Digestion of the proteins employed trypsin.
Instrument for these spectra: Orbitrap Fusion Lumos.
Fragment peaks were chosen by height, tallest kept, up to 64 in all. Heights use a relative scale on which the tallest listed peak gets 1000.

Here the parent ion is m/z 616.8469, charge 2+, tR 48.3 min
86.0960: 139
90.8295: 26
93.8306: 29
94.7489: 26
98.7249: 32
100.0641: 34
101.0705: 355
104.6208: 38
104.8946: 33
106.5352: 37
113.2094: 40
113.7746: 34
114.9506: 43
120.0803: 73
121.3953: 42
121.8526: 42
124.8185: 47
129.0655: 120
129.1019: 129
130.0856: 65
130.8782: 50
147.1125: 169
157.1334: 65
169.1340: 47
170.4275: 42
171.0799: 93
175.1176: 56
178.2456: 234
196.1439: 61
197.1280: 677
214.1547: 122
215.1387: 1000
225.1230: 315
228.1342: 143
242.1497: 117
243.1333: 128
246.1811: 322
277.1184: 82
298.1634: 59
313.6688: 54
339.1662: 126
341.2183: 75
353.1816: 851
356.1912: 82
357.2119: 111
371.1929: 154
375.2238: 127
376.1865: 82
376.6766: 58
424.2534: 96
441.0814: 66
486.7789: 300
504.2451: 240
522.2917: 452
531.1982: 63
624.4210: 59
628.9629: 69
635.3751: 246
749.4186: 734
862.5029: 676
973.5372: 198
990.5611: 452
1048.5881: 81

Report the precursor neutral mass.
The value is 1231.679 Da, the product of (m/z − 1.00728) and 2.

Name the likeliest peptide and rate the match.
EIQINIFEVK, 0.99

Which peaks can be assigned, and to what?
215.1387 [a2], 353.1816 [b3-H2O], 749.4186 [y6], 862.5029 [y7], 522.2917 [y4], 990.5611 [y8], 101.0705 [immonium Q], 246.1811 [y2], 225.1230 [b2-H2O], 486.7789 [y8-H2O^2], 635.3751 [y5], 504.2451 [internal NIFE], 973.5372 [y8-NH3], 147.1125 [y1], 371.1929 [b3], 228.1342 [internal IN], 86.0960 [immonium L/I], 129.1019 [y1-H2O], 243.1333 [b2], 375.2238 [y3], 214.1547 [internal IQ-CO], 242.1497 [internal IQ], 357.2119 [y3-H2O], 277.1184 [internal FE], 356.1912 [internal QIN], 376.1865 [internal FEV], 341.2183 [internal INI], 120.0803 [immonium F], 130.0856 [y1-NH3]